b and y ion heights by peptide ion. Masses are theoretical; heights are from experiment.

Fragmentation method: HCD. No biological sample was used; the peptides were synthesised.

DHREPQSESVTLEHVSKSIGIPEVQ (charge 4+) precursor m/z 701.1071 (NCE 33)
(147.0764; 100) (y1)
(246.1448; 36) (y2)
(253.0931; 8) (b2)
(269.6221; 2) (b4^2)
(284.1316; 3) (b7^3)
(318.1484; 4) (b5^2)
(382.1777; 15) (b6^2)
(409.1942; 4) (b3)
(425.6937; 6) (b7^2)
(472.2402; 36) (y4)
(490.2150; 13) (b8^2)
(533.7311; 18) (b9^2)
(538.2368; 7) (b4)
(549.2570; 3) (b14^3)
(583.2653; 7) (b10^2)
(585.3243; 3) (y5)
(611.2905; 3) (b16^3)
(633.7891; 15) (b11^2)
(680.3600; 3) (y19^3)
(690.3311; 6) (b12^2)
(739.7014; 4) (b20^3)
(754.8524; 12) (b13^2)
(763.3482; 3) (b6)
(777.3960; 4) (b21^3)
(798.4113; 2) (y22^3)
(823.3819; 12) (b14^2)
(872.9161; 9) (b15^2)
(916.4321; 8) (b16^2)
(979.4228; 3) (b8)
(980.4796; 5) (b17^2)
(1109.0483; 8) (b20^2)
(1165.5905; 8) (b21^2)

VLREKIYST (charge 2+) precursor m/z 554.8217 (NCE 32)
(120.0655; 30) (y1)
(207.0975; 65) (y2)
(213.1598; 8) (b2)
(313.7029; 6) (b5^2)
(369.2609; 14) (b3)
(370.1609; 15) (y3)
(370.2449; 24) (b6^2)
(448.7455; 1) (y7^2)
(451.7766; 64) (b7^2)
(483.2449; 1) (y4)
(495.2926; 50) (b8^2)
(498.3035; 12) (b4)
(505.2875; 6) (y8^2)
(626.3984; 88) (b5)
(739.4825; 100) (b6)
(896.4836; 7) (y7)
(902.5458; 61) (b7)
(989.5778; 4) (b8)
(1009.5677; 4) (y8)

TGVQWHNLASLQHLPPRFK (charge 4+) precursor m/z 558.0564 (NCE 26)
(147.1128; 11) (y1)
(159.0764; 25) (b2)
(258.1448; 11) (b3)
(322.6976; 9) (y5^2)
(379.2396; 5) (y6^2)
(412.1959; 9) (b7^2)
(447.7690; 5) (y7^2)
(491.5846; 22) (b13^3)
(529.2793; 17) (b14^3)
(611.8564; 14) (y10^2)
(615.3408; 33) (y15^3)
(644.3879; 79) (y5)
(647.3749; 21) (y11^2)
(658.0270; 50) (y16^3)
(668.3439; 6) (b12^2)
(691.0498; 58) (y17^3)
(703.9170; 5) (y12^2)
(709.3416; 5) (b6)
(710.0569; 100) (y18^3)
(736.8733; 23) (b13^2)
(760.9384; 13) (y13^2)
(793.4153; 9) (b14^2)
(922.5076; 8) (y15^2)

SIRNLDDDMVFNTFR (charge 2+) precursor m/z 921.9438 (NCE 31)
(175.1190; 47) (y1)
(201.1234; 9) (b2)
(322.1874; 8) (y2)
(357.2245; 27) (b3)
(423.2350; 5) (y3)
(465.2198; 6) (b8^2)
(471.2674; 11) (b4)
(537.2780; 11) (y4)
(684.3464; 17) (y5)
(699.3784; 100) (b6)
(783.4148; 9) (y6)
(814.4053; 91) (b7)
(821.8857; 13) (y13^2)
(914.4553; 92) (y7)
(929.4323; 95) (b8)
(1029.4822; 84) (y8)
(1060.4728; 13) (b9)
(1144.5092; 85) (y9)
(1159.5413; 23) (b10)
(1259.5361; 28) (y10)
(1306.6096; 13) (b11)
(1372.6201; 12) (y11)
(1420.6526; 11) (b12)
(1486.6631; 27) (y12)
(1668.7687; 11) (b14)

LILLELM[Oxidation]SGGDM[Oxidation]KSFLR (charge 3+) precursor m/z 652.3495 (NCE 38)
(175.1190; 24) (y1)
(227.1754; 100) (b2)
(288.2030; 7) (y2)
(340.2595; 13) (b3)
(399.2206; 4) (y6^2)
(435.2714; 12) (y3)
(453.3435; 1) (b4)
(485.2448; 2) (y8^2)
(513.7555; 5) (y9^2)
(522.3035; 25) (y4)
(557.2715; 13) (y10^2)
(630.7892; 9) (y11^2)
(650.3984; 12) (y5)
(687.3312; 6) (y12^2)
(751.8525; 3) (y13^2)
(797.4338; 9) (y6)
(808.3945; 3) (y14^2)
(864.9366; 2) (y15^2)
(912.4608; 3) (y7)
(969.4822; 5) (y8)
(1026.5037; 13) (y9)
(1113.5358; 21) (y10)
(1260.5712; 3) (y11)
(1373.6552; 1) (y12)

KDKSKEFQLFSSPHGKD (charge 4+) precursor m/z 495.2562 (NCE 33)
(134.0448; 100) (y1)
(244.1292; 21) (b2)
(262.1397; 15) (y2)
(277.1401; 47) (y5^2)
(319.1612; 27) (y3)
(364.1721; 14) (y7^2)
(372.2242; 12) (b3)
(432.2347; 17) (b7^2)
(437.7063; 21) (y8^2)
(456.2201; 41) (y4)
(459.2562; 11) (b4)
(494.2484; 12) (y9^2)
(552.8060; 38) (b9^2)
(553.2729; 50) (y5)
(578.9651; 14) (y15^3)
(617.3075; 20) (y16^3)
(626.3402; 15) (b10^2)
(640.3049; 19) (y6)
(727.3369; 85) (y7)
(874.4053; 40) (y8)
(987.4894; 13) (y9)